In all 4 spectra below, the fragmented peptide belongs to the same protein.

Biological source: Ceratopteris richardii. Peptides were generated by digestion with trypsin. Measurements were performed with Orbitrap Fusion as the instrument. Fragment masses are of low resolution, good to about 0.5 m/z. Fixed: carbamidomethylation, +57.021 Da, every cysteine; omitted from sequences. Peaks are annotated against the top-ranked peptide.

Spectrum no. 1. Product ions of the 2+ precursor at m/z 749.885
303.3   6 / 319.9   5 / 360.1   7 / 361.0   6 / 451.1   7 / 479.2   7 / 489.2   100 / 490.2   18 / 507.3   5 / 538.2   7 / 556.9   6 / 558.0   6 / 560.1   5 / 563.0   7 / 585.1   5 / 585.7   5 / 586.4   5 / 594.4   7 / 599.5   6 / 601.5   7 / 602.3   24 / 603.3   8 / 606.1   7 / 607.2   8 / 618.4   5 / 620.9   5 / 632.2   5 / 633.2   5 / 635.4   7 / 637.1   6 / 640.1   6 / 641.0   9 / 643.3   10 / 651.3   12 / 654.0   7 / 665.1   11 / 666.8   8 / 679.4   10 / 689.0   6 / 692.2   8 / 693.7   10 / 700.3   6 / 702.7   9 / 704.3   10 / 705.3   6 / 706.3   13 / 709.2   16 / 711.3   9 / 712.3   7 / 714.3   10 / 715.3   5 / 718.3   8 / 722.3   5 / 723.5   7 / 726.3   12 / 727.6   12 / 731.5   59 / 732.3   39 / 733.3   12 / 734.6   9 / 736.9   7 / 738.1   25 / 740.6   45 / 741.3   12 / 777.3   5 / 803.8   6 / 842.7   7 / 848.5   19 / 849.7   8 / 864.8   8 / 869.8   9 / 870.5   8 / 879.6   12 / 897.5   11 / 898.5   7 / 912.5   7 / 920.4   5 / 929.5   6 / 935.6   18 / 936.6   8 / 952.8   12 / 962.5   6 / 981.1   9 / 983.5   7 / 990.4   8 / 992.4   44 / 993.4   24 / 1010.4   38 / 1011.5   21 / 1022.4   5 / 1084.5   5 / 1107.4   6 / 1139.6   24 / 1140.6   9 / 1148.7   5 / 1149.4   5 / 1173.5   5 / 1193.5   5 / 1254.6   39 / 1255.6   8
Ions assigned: y5 at 489.2, y6 at 602.3, y8 at 848.5, y9 at 935.6, y10 at 992.4, y11 at 1139.6, y12 at 1254.6, y13++ at 693.7, b3 at 360.1, b4 at 507.3, b6 at 651.3, b8 at 897.5, b9 at 1010.4, a4 at 479.2, prec-H2O++ at 740.6, y5 isotope at 490.2, y6 isotope at 603.3, y8 isotope at 849.7, b8 isotope at 898.5, y9 isotope at 936.6, y10 isotope at 993.4, b9 isotope at 1011.5, y11 isotope at 1140.6, y12 isotope at 1255.6
Putative peptide: IMDFGSVFLPSASK
Conf.: 0.99

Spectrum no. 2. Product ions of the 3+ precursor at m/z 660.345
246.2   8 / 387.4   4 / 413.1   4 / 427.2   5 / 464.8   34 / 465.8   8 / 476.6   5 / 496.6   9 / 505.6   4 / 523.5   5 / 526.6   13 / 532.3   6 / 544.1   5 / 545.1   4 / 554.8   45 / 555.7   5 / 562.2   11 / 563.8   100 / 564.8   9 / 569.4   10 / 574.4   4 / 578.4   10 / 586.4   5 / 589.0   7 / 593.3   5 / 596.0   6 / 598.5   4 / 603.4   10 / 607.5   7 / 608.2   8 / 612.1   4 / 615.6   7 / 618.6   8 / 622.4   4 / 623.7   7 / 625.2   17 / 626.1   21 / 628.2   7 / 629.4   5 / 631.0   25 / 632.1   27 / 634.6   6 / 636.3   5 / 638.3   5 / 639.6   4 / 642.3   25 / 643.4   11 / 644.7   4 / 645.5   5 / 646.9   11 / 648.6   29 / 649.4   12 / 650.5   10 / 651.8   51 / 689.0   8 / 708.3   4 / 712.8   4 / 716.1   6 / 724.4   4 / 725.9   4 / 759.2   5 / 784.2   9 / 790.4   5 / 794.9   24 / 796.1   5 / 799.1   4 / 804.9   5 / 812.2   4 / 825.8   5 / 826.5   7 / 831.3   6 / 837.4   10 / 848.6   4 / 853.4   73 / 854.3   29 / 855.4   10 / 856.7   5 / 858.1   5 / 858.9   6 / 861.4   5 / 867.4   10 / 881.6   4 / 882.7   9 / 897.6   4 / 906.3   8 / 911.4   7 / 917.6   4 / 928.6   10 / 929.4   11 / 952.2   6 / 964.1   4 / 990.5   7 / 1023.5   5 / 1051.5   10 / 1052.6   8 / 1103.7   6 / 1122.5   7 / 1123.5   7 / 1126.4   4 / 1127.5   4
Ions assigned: y2 at 246.2, y5 at 532.3, y6 at 603.4, y8 at 831.3, y9 at 928.6, y9++ at 464.8, y11++ at 563.8, y16++ at 790.4, b9 at 853.4, b11 at 1051.5, b11++ at 526.6, y11-H2O++ at 554.8, b18++ or y18-H2O++ at 867.4, b9 isotope at 854.3, b11 isotope at 1052.6
Putative peptide: KVTAADGPIPTPDIANGDAR
Conf.: 0.99

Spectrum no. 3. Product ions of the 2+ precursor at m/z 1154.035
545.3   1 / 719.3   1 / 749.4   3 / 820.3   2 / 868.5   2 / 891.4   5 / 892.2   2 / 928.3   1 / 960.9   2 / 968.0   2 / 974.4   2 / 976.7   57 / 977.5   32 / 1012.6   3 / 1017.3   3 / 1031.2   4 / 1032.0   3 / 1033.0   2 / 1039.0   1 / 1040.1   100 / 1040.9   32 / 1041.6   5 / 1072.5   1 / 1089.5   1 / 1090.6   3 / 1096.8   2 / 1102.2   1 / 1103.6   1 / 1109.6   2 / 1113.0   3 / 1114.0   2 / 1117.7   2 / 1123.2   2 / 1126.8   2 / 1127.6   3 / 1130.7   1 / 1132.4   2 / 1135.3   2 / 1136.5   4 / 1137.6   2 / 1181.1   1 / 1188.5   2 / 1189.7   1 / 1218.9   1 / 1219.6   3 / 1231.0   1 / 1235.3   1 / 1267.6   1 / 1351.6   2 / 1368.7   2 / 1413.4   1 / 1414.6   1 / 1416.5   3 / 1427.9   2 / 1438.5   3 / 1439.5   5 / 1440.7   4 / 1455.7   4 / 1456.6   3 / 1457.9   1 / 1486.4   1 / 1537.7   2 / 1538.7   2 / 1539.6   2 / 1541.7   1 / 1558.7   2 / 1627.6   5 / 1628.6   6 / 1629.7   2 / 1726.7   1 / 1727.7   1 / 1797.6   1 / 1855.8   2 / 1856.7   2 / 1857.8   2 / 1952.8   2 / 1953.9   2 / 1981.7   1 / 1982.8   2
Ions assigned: y7 at 749.4, y9 at 891.4, y14 at 1455.7, y16 at 1627.6, y21++ at 1040.1, y22++ at 1096.8, b14 at 1416.5, b16 at 1558.7, y14-NH3 at 1438.5, y9 isotope at 892.2, y14 isotope at 1456.6, y16 isotope at 1628.6
Putative peptide: DLPPSAVGDSTNFDAAGFANANR
Conf.: 0.99

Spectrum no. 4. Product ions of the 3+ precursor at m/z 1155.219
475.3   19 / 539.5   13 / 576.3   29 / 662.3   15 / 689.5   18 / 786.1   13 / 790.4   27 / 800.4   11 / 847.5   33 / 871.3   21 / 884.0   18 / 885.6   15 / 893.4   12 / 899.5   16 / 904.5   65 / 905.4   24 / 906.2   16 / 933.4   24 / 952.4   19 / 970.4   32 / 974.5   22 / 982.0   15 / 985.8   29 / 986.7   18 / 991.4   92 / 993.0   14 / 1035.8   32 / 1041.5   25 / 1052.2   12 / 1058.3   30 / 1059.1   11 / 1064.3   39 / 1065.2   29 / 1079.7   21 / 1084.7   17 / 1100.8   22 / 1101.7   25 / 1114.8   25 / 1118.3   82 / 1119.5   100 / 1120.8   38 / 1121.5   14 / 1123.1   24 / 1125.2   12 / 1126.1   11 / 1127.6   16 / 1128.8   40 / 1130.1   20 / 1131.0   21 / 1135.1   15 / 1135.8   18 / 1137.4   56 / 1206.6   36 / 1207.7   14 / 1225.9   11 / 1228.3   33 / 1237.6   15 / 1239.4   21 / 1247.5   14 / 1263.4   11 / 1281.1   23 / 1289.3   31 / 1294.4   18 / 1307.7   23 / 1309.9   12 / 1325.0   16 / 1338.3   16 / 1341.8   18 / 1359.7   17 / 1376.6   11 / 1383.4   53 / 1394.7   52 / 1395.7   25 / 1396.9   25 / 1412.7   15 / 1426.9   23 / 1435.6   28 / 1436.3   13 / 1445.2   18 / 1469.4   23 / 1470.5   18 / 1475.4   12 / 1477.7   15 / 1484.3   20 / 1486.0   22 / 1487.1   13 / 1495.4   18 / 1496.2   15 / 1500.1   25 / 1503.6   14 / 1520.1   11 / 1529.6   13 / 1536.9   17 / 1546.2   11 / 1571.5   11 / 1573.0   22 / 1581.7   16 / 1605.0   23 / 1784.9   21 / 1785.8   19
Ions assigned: y4 at 475.3, y5 at 576.3, y6 at 689.5, y7 at 790.4, y8 at 847.5, y9 at 904.5, y10 at 991.4, y12 at 1119.5, y13 at 1206.6, y14 at 1307.7, y15 at 1394.7, y20++ at 933.4, y26++ at 1247.5, y33++ at 1605.0, b9 at 871.3, b10 at 970.4, b11 at 1041.5, b18 at 1784.9, b21++ at 1035.8, b32++ at 1495.4, y10-NH3 at 974.5, b10-H2O at 952.4, b23-H2O++ at 1120.8, b26-H2O++ at 1228.3, b33-H2O++ at 1536.9, b16-NH3 or b34++ at 1581.7, y9 isotope at 905.4, y13 isotope at 1207.7, y15 isotope at 1395.7, b18 isotope at 1785.8
Putative peptide: ALAPESQSSVANGEQESVDAVSTSGASGGTLTTAQR
Conf.: 0.99

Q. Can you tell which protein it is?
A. Ribonuclease (KP509_26G032900, A0A8T2RM75).

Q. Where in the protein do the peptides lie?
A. DLPPSAVGDSTNFDAAGFANANR (155-177), ALAPESQSSVANGEQESVDAVSTSGASGGTLTTAQR (221-256), KVTAADGPIPTPDIANGDAR (456-475), IMDFGSVFLPSASK (476-489).

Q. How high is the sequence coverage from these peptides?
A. The protein has 988 residues and they cover 93 of them (9%).